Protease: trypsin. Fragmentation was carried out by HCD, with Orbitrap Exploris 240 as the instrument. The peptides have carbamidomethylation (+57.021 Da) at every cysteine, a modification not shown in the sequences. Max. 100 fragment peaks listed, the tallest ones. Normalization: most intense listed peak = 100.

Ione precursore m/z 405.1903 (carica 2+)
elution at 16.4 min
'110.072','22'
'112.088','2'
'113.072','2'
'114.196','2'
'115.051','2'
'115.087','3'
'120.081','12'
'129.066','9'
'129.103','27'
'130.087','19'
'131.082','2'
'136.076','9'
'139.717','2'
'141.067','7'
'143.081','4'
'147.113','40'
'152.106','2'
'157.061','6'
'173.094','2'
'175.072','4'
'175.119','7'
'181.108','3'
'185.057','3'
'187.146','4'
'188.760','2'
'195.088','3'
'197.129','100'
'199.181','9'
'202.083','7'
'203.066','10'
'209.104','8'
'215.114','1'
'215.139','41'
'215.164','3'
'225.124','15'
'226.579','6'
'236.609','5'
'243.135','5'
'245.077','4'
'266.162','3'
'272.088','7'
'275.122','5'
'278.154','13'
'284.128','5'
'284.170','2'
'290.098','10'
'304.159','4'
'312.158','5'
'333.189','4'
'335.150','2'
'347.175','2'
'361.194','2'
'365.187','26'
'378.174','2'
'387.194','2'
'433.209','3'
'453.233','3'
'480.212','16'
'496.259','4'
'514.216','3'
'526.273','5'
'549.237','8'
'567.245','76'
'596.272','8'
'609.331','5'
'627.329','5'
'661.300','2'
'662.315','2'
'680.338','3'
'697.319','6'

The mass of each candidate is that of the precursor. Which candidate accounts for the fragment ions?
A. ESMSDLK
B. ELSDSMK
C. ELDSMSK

Best fit: B
b and y ion matches: 2 for A, 8 for B and 6 for C.

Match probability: 99%
Fragment annotation:
- y1-H2O, 129.103
- y1-NH3, 130.087
- y1, 147.113
- int. SD-CO, 175.072
- int. SD-H2O, 185.057
- int. SD, 203.066
- a2, 215.139
- b2-H2O, 225.124
- b2, 243.135
- int. SDS-H2O, 272.088
- y5-H2O^2, 275.122
- y2, 278.154
- y5^2, 284.128
- int. SDS, 290.098
- b3-H2O, 312.158
- y3-H2O, 347.175
- y3, 365.187
- y4, 480.212
- b5-H2O, 514.216
- y5-H2O, 549.237
- y5, 567.245
- y6-H2O, 662.315
- y6, 680.338